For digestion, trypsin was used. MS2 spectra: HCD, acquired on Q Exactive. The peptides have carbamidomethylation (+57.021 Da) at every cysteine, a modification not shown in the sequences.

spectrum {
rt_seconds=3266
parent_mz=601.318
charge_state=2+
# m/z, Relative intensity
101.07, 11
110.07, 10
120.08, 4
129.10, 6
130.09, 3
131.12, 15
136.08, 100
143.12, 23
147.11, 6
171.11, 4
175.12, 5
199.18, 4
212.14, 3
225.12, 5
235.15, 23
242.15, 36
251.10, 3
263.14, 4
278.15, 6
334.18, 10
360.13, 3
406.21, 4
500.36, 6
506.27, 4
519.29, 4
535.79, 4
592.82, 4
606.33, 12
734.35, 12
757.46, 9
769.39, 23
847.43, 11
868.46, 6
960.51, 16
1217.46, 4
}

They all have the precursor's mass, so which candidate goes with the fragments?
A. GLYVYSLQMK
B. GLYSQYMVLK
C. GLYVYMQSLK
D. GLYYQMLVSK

It's A: GLYVYSLQMK. A count of matched b and y ions gives 9 for A, 4 for B, 6 for C and 4 for D.

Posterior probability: 0.99
Fragment ions: immonium Y at 136.08, int. LQ at 242.15, y6+ at 769.39, a2+ at 143.12, int. YV-CO at 235.15, y5+ at 606.33, immonium Q at 101.07, b3+ at 334.18, y1-H2O+ at 129.10, y1+ at 147.11, y2+ at 278.15, y7+ at 868.46, b2+ at 171.11, y3+ at 406.21, int. YV at 263.14, y4+ at 519.29, int. YS at 251.10, y1-NH3+ at 130.09